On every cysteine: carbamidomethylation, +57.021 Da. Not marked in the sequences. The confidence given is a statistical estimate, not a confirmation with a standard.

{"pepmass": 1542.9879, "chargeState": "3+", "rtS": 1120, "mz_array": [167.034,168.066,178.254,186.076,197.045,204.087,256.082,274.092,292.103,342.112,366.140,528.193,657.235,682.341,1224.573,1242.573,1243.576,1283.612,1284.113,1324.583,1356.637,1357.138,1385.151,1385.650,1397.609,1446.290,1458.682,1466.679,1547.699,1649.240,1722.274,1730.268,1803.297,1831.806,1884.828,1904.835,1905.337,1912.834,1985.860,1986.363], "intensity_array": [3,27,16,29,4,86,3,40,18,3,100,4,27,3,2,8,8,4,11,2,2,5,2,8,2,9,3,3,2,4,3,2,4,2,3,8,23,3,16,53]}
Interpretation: unidentified
Observed mass: 4625.942 Da

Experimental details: Source organism: Homo sapiens. Digestion protease: trypsin. Instrument = Orbitrap Fusion Lumos; fragmentation = HCD.